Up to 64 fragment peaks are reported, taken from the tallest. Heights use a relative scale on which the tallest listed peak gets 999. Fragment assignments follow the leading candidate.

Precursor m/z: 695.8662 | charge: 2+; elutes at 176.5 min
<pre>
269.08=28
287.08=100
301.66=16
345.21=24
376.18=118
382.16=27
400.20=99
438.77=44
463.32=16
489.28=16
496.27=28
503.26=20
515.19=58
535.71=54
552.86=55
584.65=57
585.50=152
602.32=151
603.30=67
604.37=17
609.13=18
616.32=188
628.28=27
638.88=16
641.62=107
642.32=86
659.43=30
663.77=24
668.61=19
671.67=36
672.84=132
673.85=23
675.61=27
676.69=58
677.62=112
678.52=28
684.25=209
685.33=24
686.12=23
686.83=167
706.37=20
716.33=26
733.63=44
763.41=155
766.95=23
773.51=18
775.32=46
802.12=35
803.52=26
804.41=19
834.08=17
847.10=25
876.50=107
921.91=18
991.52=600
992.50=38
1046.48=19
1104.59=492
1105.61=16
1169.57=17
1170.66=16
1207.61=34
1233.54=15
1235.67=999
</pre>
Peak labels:
y2 +MH: 287.08
y3 +L: 400.20
y4 +D: 515.19
y5 +L: 628.28
y6 +F: 775.32
b1 +[TMT6plex]-D: 345.21
b3 +TG: 503.26
b4 +I: 616.32
b5 +F: 763.41
b6 +L: 876.50
b7 +D: 991.52
b8 +L: 1104.59
b9 +M: 1235.67
y2-H2O: 269.08
y3-H2O: 382.16
a9: 1207.61
prec-H2O²⁺: 686.83
b7 isotope: 992.50
b8 isotope: 1105.61
Sequences that fit:
1. [TMT6plex]-DTGIFLDLMH (0.99)
Mods: a TMT 6/10/11-plex tag on the N-terminus; Calculated monoisotopic mass: 1389.7165 Da; Mass error: +0.9 ppm; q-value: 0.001; Taxon: Homo sapiens; Measured neutral mass: 1389.718 Da; Specificity: one end was not made by the enzyme; Residues the ladder does not order: T2-G3

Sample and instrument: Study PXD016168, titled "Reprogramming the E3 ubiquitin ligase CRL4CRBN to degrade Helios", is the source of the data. The sample under study is from Homo sapiens. Sample conditions: run type: fraction series; strain: Jurkat; material: cells; health: T-cell acute lymphoblastic leukemia cell line; time: 4 hours; tmt channels: vehicle (DMSO) x3, ALV1 1 µM, ALV2 1 µM; fraction: 1. For digestion, trypsin was used. Instrument: Orbitrap Fusion Lumos (fragmentation by CID). Fragment masses are of low resolution, good to about 0.5 m/z.